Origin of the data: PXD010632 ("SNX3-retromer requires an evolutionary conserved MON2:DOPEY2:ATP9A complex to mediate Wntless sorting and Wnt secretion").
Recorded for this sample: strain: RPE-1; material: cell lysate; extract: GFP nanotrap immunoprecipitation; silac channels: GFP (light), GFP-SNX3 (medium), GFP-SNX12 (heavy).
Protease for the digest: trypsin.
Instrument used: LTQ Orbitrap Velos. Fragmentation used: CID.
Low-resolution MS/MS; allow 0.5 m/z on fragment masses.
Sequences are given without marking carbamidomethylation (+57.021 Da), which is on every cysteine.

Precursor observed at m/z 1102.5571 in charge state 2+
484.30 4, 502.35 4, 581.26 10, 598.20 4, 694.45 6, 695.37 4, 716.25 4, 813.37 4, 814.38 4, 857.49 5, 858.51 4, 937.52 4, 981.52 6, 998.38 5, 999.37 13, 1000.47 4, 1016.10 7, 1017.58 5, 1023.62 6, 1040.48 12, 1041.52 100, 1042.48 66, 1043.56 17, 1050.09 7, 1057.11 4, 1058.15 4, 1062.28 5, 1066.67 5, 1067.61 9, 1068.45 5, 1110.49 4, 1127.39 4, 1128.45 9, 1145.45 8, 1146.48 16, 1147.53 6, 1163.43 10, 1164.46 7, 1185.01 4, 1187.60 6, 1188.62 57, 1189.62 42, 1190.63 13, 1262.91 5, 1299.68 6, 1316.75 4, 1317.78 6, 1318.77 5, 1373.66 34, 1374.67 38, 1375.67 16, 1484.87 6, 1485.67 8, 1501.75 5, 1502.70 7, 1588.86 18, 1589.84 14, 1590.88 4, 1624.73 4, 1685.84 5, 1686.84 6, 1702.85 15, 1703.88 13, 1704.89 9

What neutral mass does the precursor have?
Result 2203.100 Da; calc: (m/z − 1.00728) × 2.

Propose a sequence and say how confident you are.
1. ATDTINSQGQFPSYLETVTK(+4.03) (secure, 99%)

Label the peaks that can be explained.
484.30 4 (b5-H2O), 502.35 4 (n/a), 581.26 10 (y5), 598.20 4 (b6-H2O), 694.45 6 (y6), 695.37 4 (n/a), 716.25 4 (n/a), 813.37 4 (b8-H2O), 814.38 4 (b8-NH3), 857.49 5 (y7), 858.51 4 (n/a), 937.52 4 (n/a), 981.52 6 (n/a), 998.38 5 (b10-H2O), 999.37 13 (b10-NH3), 1000.47 4 (b10-NH3 iso1), 1016.10 7 (n/a), 1017.58 5 (n/a), 1023.62 6 (n/a), 1040.48 12 (n/a), 1041.52 100 (y9), 1042.48 66 (y9 iso1), 1043.56 17 (n/a), 1050.09 7 (n/a), 1057.11 4 (n/a), 1058.15 4 (n/a), 1062.28 5 (n/a), 1066.67 5 (n/a), 1067.61 9 (n/a), 1068.45 5 (n/a), 1110.49 4 (n/a), 1127.39 4 (n/a), 1128.45 9 (n/a), 1145.45 8 (b11-H2O), 1146.48 16 (b11-NH3), 1147.53 6 (b11-NH3 iso1), 1163.43 10 (b11), 1164.46 7 (b11 iso1), 1185.01 4 (n/a), 1187.60 6 (n/a), 1188.62 57 (y10), 1189.62 42 (y10 iso1), 1190.63 13 (n/a), 1262.91 5 (n/a), 1299.68 6 (y11-NH3), 1316.75 4 (y11), 1317.78 6 (n/a), 1318.77 5 (n/a), 1373.66 34 (y12), 1374.67 38 (n/a), 1375.67 16 (n/a), 1484.87 6 (n/a), 1485.67 8 (n/a), 1501.75 5 (y13), 1502.70 7 (n/a), 1588.86 18 (y14), 1589.84 14 (y14 iso1), 1590.88 4 (n/a), 1624.73 4 (n/a), 1685.84 5 (y15-NH3), 1686.84 6 (y15-NH3 iso1), 1702.85 15 (y15), 1703.88 13 (y15 iso1), 1704.89 9 (n/a)

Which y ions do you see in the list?
y5, y6, y7, y9, y10, y11, y12, y13, y14 and y15.